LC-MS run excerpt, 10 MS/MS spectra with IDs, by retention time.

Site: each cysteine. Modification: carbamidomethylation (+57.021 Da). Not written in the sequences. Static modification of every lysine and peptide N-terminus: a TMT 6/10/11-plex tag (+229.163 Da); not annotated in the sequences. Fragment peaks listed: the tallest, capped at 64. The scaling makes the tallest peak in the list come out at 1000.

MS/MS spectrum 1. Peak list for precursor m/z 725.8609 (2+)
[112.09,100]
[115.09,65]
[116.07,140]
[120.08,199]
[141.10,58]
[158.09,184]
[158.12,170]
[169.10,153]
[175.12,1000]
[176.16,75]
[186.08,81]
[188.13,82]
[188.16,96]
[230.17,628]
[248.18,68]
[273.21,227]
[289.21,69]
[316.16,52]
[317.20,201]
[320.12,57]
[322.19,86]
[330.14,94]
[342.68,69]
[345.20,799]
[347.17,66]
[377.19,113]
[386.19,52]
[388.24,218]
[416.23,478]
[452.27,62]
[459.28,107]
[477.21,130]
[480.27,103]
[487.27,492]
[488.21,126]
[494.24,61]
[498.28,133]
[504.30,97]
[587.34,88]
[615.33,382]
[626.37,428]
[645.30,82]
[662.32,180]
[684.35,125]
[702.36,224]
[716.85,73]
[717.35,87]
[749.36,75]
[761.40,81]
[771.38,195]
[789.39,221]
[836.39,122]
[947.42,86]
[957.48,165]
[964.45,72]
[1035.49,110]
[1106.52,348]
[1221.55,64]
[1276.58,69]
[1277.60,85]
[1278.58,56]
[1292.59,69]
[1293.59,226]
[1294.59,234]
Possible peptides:
- DAAQSSPAFGDR - very high
PTMs: only the fixed ones
Precursor error: +1.5 ppm
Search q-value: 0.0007
Residues the ladder does not order: P7-A8, G10-D11
Peaks accounted for: 175.12: y1 | 347.17: y3 | 494.24: y4 | 662.32: y6 | 749.36: y7 | 836.39: y8 | 964.45: y9 | 1035.49: y10 | 1106.52: y11 | 345.20: b1 | 416.23: b2 | 487.27: b3 | 615.33: b4 | 702.36: b5 | 789.39: b6 | 957.48: b8 | 158.09: y1-NH3 | 330.14: y3-NH3 | 477.21: y4-NH3 | 645.30: y6-NH3 | 947.42: y9-NH3 | 684.35: b5-H2O | 771.38: b6-H2O | 317.20: a1 | 388.24: a2 | 459.28: a3 | 587.34: a4 | 761.40: a6 | 716.85: precursor-H2O^2 | 717.35: precursor-NH3^2 | 141.10: int. PA-CO | 169.10: int. PA | 316.16: int. PAF | 320.12: int. FGD | 488.21: int. PAFGD | 112.09: imm. R-NH3 | 120.08: imm. F | 230.17: tag ion

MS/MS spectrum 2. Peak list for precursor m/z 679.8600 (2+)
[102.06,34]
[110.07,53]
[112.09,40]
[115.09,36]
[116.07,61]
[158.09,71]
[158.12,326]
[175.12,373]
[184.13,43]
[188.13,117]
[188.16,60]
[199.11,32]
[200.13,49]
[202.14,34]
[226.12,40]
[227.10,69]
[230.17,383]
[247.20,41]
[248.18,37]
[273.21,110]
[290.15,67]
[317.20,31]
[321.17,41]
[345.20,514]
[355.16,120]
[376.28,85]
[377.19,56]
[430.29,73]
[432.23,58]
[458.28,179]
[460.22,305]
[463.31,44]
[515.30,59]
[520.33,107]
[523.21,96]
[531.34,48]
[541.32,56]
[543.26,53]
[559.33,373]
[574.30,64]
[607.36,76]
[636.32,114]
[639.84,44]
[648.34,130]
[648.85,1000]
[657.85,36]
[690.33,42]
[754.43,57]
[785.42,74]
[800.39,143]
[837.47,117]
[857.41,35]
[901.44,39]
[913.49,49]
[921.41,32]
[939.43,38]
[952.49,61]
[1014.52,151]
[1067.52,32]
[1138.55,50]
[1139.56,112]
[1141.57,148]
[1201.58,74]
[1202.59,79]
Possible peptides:
- DLTPEQAAER - very high
PTMs: only the fixed ones
Precursor error: +1.0 ppm
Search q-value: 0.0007
Residues the ladder does not order: P4-E5, A7-E9
Peaks accounted for: 175.12: y1 | 574.30: y5 | 800.39: y7 | 901.44: y8 | 1014.52: y9 | 345.20: b1 | 458.28: b2 | 559.33: b3 | 785.42: b5 | 913.49: b6 | 158.09: y1-NH3 | 541.32: b3-H2O | 317.20: a1 | 430.29: a2 | 531.34: a3 | 355.16: int. PEQ | 102.06: imm. E | 112.09: imm. R-NH3 | 230.17: tag ion

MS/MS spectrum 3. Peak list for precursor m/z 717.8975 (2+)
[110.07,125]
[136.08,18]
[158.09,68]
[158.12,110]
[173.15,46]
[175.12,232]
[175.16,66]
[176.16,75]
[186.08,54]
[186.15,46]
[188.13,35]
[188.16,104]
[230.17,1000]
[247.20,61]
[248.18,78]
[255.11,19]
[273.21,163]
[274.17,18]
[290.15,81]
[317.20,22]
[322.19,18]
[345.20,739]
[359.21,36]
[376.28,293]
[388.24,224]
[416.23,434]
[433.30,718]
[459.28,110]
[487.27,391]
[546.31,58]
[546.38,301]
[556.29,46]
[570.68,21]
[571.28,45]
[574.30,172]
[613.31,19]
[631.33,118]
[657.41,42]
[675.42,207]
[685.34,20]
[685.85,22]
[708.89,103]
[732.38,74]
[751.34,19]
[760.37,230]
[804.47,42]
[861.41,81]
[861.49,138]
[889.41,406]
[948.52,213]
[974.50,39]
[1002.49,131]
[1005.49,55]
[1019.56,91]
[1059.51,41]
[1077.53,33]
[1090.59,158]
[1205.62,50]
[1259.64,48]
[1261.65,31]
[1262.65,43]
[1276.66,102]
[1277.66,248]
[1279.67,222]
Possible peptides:
- DAASGEEIGK - very high
PTMs: only the fixed ones
Precursor error: +2.6 ppm
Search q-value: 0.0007
Residues the ladder does not order: none
Peaks accounted for: 376.28: y1 | 433.30: y2 | 546.38: y3 | 675.42: y4 | 804.47: y5 | 861.49: y6 | 948.52: y7 | 1019.56: y8 | 1090.59: y9 | 345.20: b1 | 416.23: b2 | 487.27: b3 | 574.30: b4 | 631.33: b5 | 760.37: b6 | 889.41: b7 | 1002.49: b8 | 1059.51: b9 | 657.41: y4-H2O | 556.29: b4-H2O | 613.31: b5-H2O | 317.20: a1 | 388.24: a2 | 459.28: a3 | 546.31: a4 | 732.38: a6 | 861.41: a7 | 974.50: a8 | 708.89: precursor-H2O^2 | 230.17: tag ion

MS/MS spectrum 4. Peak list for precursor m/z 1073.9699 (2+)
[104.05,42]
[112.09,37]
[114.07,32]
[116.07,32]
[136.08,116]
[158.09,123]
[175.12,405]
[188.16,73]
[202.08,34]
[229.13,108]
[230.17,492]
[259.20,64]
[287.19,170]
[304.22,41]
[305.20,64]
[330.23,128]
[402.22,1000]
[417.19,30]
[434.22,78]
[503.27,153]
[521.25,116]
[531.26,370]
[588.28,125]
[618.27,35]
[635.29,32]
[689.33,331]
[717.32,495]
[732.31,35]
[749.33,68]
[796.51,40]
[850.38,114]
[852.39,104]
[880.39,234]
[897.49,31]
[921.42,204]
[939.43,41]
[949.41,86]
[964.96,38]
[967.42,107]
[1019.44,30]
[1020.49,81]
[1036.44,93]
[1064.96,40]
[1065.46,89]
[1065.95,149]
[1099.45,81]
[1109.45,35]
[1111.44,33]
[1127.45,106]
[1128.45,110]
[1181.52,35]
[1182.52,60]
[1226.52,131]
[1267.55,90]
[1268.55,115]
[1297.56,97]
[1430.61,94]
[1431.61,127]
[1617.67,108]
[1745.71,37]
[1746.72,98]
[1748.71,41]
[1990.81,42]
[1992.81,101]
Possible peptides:
- GDEGEYSCVATNNSGMAR - very high
PTMs: only the fixed ones
Precursor error: -0.3 ppm
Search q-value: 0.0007
Residues the ladder does not order: G15-A17
Peaks accounted for: 175.12: y1 | 434.22: y4 | 521.25: y5 | 635.29: y6 | 749.33: y7 | 850.38: y8 | 921.42: y9 | 1020.49: y10 | 1267.55: y12 | 1430.61: y13 | 1745.71: y16 | 287.19: b1 | 402.22: b2 | 531.26: b3 | 588.28: b4 | 717.32: b5 | 880.39: b6 | 967.42: b7 | 1127.45: b8 | 1226.52: b9 | 1297.56: b10 | 158.09: y1-NH3 | 229.13: y2-NH3 | 417.19: y4-NH3 | 618.27: y6-NH3 | 732.31: y7-NH3 | 949.41: b7-H2O | 1109.45: b8-H2O | 259.20: a1 | 503.27: a3 | 689.33: a5 | 852.39: a6 | 939.43: a7 | 1099.45: a8 | 1064.96: precursor-H2O^2 | 1065.46: precursor-NH3^2 | 202.08: int. NS | 104.05: imm. M | 112.09: imm. R-NH3 | 136.08: imm. Y | 230.17: tag ion | 1128.45: b8 iso1 | 1268.55: y12 iso1 | 1431.61: y13 iso1

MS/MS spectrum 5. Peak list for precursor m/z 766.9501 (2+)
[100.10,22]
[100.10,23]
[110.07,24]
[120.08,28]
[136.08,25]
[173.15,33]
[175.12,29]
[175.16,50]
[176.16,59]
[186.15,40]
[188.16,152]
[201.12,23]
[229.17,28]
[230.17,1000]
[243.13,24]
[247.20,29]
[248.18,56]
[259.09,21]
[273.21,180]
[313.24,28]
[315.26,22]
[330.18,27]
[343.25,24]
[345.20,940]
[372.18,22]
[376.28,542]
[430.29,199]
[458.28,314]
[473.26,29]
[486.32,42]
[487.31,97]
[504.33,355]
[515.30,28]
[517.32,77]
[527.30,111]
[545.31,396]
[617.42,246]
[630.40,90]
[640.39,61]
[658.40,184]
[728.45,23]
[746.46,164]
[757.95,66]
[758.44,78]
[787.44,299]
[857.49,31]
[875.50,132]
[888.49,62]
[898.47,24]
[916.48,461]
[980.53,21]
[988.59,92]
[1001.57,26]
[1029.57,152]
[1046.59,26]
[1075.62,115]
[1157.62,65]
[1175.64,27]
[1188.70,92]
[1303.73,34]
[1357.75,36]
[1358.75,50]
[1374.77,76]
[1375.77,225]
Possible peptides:
- DLSLEEIQK - very high
PTMs: only the fixed ones
Precursor error: -0.4 ppm
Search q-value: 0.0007
Residues the ladder does not order: none
Peaks accounted for: 376.28: y1 | 504.33: y2 | 617.42: y3 | 746.46: y4 | 875.50: y5 | 988.59: y6 | 1075.62: y7 | 1188.70: y8 | 345.20: b1 | 458.28: b2 | 545.31: b3 | 658.40: b4 | 787.44: b5 | 916.48: b6 | 1029.57: b7 | 1157.62: b8 | 486.32: y2-H2O | 487.31: y2-NH3 | 728.45: y4-H2O | 857.49: y5-H2O | 527.30: b3-H2O | 640.39: b4-H2O | 898.47: b6-H2O | 430.29: a2 | 517.32: a3 | 630.40: a4 | 888.49: a6 | 1001.57: a7 | 757.95: precursor-H2O^2 | 758.44: precursor-NH3^2 | 201.12: int. LS | 243.13: int. LE | 259.09: int. EE | 372.18: int. LEE | 230.17: tag ion

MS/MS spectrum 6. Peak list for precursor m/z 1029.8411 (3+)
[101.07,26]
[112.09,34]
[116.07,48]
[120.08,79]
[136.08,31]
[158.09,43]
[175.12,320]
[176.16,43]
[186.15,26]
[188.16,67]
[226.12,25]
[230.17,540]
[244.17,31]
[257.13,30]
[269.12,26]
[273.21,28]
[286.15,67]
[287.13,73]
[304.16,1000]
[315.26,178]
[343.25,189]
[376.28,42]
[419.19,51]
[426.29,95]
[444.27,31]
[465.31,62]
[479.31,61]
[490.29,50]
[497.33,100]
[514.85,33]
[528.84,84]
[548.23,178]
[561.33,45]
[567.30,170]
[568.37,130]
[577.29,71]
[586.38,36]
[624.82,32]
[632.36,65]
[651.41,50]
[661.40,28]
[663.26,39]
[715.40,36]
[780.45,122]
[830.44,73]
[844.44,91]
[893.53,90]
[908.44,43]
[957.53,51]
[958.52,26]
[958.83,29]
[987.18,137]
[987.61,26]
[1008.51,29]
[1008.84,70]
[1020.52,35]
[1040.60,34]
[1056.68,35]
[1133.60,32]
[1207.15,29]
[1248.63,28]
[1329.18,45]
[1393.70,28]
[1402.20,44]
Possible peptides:
- LM(+15.99)AAM(+15.99)EIFSAQQQEDIKDEDER - very high
PTMs: oxidation on M2 and oxidation on M5
Precursor error: +2.3 ppm
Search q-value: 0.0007
Residues the ladder does not order: M5-E6, I7-E14
Peaks accounted for: 175.12: y1 | 304.16: y2 | 419.19: y3 | 548.23: y4 | 663.26: y5 | 1020.52: y6 | 1133.60: y7 | 567.30: y7^2 | 1248.63: y8 | 624.82: y8^2 | 343.25: b1 | 490.29: b2 | 561.33: b3 | 632.36: b4 | 908.44: b6 | 158.09: y1-NH3 | 286.15: y2-H2O | 287.13: y2-NH3 | 426.29: b2-CH4SO | 497.33: b3-CH4SO | 568.37: b4-CH4SO | 715.40: b5-CH4SO | 844.44: b6-CH4SO | 957.53: b7-CH4SO | 315.26: a1 | 1008.51: precursor-CH4SO^3 | 257.13: int. QQ | 586.38: int. DIK | 101.07: imm. Q | 112.09: imm. R-NH3 | 120.08: imm. F | 230.17: tag ion | 1008.84: precursor-CH4SO^3 iso1

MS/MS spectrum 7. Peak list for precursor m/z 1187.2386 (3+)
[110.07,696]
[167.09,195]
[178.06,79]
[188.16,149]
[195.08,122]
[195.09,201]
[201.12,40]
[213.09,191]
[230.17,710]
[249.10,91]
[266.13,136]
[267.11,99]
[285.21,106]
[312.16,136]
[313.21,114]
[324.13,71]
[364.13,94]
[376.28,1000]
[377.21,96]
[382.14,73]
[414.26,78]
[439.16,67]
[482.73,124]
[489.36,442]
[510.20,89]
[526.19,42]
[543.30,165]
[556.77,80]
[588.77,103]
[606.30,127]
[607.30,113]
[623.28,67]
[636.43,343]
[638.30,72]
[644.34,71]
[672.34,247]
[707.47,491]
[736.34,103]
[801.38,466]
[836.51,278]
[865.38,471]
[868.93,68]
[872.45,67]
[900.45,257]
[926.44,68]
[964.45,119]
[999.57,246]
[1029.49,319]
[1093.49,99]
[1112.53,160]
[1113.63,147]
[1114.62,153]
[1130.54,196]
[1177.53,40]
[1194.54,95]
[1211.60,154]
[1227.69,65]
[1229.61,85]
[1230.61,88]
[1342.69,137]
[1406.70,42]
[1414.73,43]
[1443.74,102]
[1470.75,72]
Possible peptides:
- M(+15.99)TEEEVETVLAGHEDSNGCINYEAFLK - very high
PTMs: oxidation on M1
Precursor error: +1.1 ppm
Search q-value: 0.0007
Residues the ladder does not order: T2-E3, V9-L10, A11-N17, G18-N21
Peaks accounted for: 376.28: y1 | 489.36: y2 | 636.43: y3 | 707.47: y4 | 836.51: y5 | 999.57: y6 | 1443.74: y10 | 377.21: b1 | 607.30: b3 | 736.34: b4 | 865.38: b5 | 964.45: b6 | 1093.49: b7 | 1194.54: b8 | 1406.70: b10 | 414.26: b2-CH4SO | 543.30: b3-CH4SO | 672.34: b4-CH4SO | 801.38: b5-CH4SO | 900.45: b6-CH4SO | 1029.49: b7-CH4SO | 1130.54: b8-CH4SO | 1229.61: b9-CH4SO | 1342.69: b10-CH4SO | 1470.75: b12-CH4SO | 167.09: int. GH-CO | 195.09: int. GH | 201.12: int. TV | 249.10: int. HE-H2O | 266.13: int. AGH | 267.11: int. HE | 324.13: int. GHE | 364.13: int. HED-H2O | 382.14: int. HED | 439.16: int. GHED | 110.07: imm. H | 230.17: tag ion | 1230.61: b9-CH4SO iso1

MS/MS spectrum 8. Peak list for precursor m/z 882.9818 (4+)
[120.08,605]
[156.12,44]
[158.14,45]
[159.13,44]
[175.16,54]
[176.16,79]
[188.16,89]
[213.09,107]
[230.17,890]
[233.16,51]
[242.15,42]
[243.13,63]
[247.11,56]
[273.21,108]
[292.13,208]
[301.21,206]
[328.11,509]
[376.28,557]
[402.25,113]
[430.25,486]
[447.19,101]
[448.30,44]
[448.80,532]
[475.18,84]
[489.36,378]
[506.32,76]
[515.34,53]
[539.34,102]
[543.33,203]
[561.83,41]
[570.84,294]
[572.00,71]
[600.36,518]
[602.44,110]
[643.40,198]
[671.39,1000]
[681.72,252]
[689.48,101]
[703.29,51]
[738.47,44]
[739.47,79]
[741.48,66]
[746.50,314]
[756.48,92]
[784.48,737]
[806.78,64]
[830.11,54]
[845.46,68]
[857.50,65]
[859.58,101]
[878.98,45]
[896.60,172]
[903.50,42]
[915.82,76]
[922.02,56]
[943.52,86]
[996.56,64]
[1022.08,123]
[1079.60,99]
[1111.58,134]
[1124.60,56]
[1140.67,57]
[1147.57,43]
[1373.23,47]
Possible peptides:
- AELGALPDDFIDSLEKTDEDKYK - very high
PTMs: only the fixed ones
Precursor error: -2.2 ppm
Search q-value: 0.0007
Residues the ladder does not order: P7-D8, F10-I11, S13-L14, K16-D18
Peaks accounted for: 376.28: y1 | 539.34: y2 | 896.60: y3 | 448.80: y3^2 | 506.32: y4^2 | 1140.67: y5 | 570.84: y5^2 | 857.50: y8^2 | 572.00: y8^3 | 922.02: y9^2 | 1022.08: y11^2 | 681.72: y11^3 | 1079.60: y12^2 | 806.78: y14^3 | 1373.23: y17^2 | 915.82: y17^3 | 301.21: b1 | 430.25: b2 | 543.33: b3 | 600.36: b4 | 671.39: b5 | 784.48: b6 | 996.56: b8 | 1111.58: b9 | 561.83: y5-H2O^2 | 273.21: a1 | 402.25: a2 | 515.34: a3 | 643.40: a5 | 756.48: a6 | 213.09: int. PD | 242.15: int. LGA | 243.13: int. EL | 328.11: int. PDD | 475.18: int. PDDF | 703.29: int. PDDFID | 120.08: imm. F | 230.17: tag ion

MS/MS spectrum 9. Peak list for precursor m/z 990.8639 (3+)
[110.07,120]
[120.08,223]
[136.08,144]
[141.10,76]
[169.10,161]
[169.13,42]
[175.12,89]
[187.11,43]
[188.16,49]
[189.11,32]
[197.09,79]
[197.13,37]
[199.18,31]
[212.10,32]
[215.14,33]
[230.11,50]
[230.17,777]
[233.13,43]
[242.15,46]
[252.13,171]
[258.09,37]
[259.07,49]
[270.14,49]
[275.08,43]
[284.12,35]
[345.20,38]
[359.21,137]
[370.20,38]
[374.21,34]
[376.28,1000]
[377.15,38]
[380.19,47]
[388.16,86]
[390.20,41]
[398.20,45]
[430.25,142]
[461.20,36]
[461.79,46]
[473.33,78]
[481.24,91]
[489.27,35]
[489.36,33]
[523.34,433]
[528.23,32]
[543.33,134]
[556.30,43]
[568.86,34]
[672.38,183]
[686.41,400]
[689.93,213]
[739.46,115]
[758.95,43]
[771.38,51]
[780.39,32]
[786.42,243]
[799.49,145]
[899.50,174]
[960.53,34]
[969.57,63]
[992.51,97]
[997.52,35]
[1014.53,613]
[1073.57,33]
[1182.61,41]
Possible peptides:
- EALENIDPATQM(+15.99)LILNCIYFK - very high
PTMs: oxidation on M12
Precursor error: +1.7 ppm
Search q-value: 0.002
Residues the ladder does not order: P8-A9, T10-L15, N16-C17
Peaks accounted for: 376.28: y1 | 523.34: y2 | 686.41: y3 | 799.49: y4 | 1073.57: y6 | 359.21: b1 | 430.25: b2 | 543.33: b3 | 672.38: b4 | 786.42: b5 | 899.50: b6 | 1014.53: b7 | 1182.61: b9 | 141.10: int. PA-CO | 169.10: int. PA | 212.10: int. TQ-H2O | 230.11: int. TQ | 252.13: int. PAT-H2O | 270.14: int. PAT | 275.08: int. NC | 284.12: int. DPA | 374.21: int. M(+15.99)LI | 377.15: int. TQM(+15.99) | 388.16: int. LNC | 398.20: int. PATQ | 120.08: imm. F | 136.08: imm. Y | 230.17: tag ion

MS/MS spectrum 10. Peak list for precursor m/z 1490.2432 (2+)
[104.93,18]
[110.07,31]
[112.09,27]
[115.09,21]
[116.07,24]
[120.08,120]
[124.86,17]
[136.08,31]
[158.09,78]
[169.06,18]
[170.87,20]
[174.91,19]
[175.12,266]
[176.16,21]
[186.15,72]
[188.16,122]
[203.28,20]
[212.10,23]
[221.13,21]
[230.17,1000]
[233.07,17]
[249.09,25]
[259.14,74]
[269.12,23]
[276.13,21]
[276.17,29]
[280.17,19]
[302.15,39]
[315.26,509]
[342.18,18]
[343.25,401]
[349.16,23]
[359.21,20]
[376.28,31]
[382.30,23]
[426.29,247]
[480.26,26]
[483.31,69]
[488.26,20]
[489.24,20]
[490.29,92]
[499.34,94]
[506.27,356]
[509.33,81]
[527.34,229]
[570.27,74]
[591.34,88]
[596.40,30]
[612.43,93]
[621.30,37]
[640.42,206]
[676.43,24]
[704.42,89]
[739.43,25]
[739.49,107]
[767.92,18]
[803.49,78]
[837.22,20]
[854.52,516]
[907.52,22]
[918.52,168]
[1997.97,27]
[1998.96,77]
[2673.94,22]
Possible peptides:
- IM(+15.99)TLVDPNGQGTVTFQSFIDFM(+15.99)TR - high
PTMs: oxidation on M2 and oxidation on M22
Precursor error: -0.1 ppm
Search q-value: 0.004
Residues the ladder does not order: P7-D20, F21-M22
Peaks accounted for: 175.12: y1 | 276.17: y2 | 570.27: y4 | 343.25: b1 | 490.29: b2 | 591.34: b3 | 704.42: b4 | 803.49: b5 | 918.52: b6 | 158.09: y1-NH3 | 259.14: y2-NH3 | 359.21: y3-CH4SO | 506.27: y4-CH4SO | 621.30: y5-CH4SO | 1997.97: y18-CH4SO | 426.29: b2-CH4SO | 527.34: b3-CH4SO | 640.42: b4-CH4SO | 739.49: b5-CH4SO | 854.52: b6-CH4SO | 315.26: a1 | 676.43: a4 | 269.12: int. PNG | 112.09: imm. R-NH3 | 120.08: imm. F | 230.17: tag ion

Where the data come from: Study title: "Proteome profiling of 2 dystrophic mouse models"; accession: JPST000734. The material is from Mus musculus. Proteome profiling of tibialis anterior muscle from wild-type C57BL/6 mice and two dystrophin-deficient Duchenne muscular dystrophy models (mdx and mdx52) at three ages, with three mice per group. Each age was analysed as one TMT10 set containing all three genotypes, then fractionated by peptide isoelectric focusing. Sample details: strain: C57BL/6 background; material: tibialis anterior muscle; health: mixed: healthy and Duchenne muscular dystrophy models; time: 16 weeks of age; multiplexed genotypes: wild type, mdx, mdx52 (3 mice each); fraction: IEF fraction 20. Protease: trypsin. Run on Q Exactive, fragmented with HCD.